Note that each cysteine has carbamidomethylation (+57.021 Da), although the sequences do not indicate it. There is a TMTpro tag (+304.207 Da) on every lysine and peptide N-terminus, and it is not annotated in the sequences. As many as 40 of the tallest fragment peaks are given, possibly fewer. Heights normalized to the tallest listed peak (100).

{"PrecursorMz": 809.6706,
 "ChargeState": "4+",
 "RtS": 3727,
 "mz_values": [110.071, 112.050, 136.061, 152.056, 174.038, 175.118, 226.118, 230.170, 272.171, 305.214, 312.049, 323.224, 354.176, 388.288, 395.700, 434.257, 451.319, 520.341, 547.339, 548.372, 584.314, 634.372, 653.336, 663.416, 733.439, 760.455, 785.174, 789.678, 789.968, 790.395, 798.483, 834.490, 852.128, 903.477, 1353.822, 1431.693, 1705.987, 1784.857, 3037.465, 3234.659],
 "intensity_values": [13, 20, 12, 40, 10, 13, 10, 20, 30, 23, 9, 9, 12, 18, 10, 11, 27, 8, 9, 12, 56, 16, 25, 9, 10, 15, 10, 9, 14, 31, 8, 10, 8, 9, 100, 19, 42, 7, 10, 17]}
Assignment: ELSVTSKPQQPSESQLHS(+79.97)PSQPR, firm, 99%
Chemical formula: C123[13C]14H226N35[15N]4O48P | Calculated mass: 3234.6531 Da | Error: +0.1 ppm | Explained intensity: 60% | Taxon: Mus musculus | Precursor neutral mass: 3234.653 Da
Peak assignments: immonium H (110.07); y1 (175.12); internal PQ (226.12); y2 (272.17); whole tag (305.21); internal PQQ (354.18); y7-H3PO4++ (395.70); b1 (434.26); internal SK (520.34); b2 (547.34); y5 (584.31); b3 (634.37); y6-H3PO4 (653.34); b4 (733.44); parent-H3PO4++++ (785.17); b9++ (789.97); y7-H3PO4 (790.40); b5 (834.49); y8-H3PO4 (903.48); b7 (1353.82); y13-H3PO4 (1431.69); y16-H3PO4 (1784.86)

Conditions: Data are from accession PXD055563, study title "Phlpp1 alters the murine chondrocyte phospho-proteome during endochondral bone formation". The sample analysed here came from Mus musculus. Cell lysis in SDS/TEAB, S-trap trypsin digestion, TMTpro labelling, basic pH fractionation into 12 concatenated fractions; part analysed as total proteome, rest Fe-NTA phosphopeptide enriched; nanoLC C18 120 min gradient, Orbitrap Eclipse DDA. Conditions of this sample: material: chondrocytes; extract: phosphopeptide enriched (Fe-NTA); fraction: 01. Proteins were subjected to digestion with trypsin.